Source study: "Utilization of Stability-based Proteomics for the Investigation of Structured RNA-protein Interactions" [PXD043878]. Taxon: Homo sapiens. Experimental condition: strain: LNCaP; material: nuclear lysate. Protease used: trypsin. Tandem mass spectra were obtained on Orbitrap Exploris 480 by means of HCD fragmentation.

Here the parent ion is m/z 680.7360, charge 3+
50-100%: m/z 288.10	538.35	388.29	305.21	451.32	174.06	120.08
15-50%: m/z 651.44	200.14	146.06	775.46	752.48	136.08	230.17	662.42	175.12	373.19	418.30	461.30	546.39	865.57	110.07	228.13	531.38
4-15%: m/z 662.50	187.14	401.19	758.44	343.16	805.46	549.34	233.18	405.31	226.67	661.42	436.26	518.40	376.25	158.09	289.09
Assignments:
m/z 451.32: y1
m/z 538.35: y2
m/z 651.44: y3
m/z 752.48: y4
m/z 865.57: y5
m/z 174.06: b1
m/z 288.10: b2
m/z 401.19: b3
m/z 146.06: a1
m/z 373.19: a3
m/z 200.14: int. NI-CO
m/z 228.13: int. NI
m/z 343.16: int. IND
m/z 518.40: int. LK(tmtpro)-CO
m/z 546.39: int. LK(tmtpro)
m/z 661.42: int. DLK(tmtpro)
m/z 775.46: int. NDLK(tmtpro)
m/z 305.21: cleaved tag
Leading candidate: (ac)-MNINDLK(tmtpro)LTLSK(tmtpro)
Probability: 99%
Also possible: none found
Modified residues: acetylation on the N-terminus, a TMTpro tag on K7 and a TMTpro tag on K12
Formula: C78[13C]14H160N18[15N]4O26S
Precursor error: -4.1 ppm
Cleavages seen: 8 of 11
Protein match: UDP-N-acetylhexosamine pyrophosphorylase (UAP1, Q16222)
Protein positions: 1-12
Neutral mass: 2039.186 Da
Order not shown by the fragments: N4-K7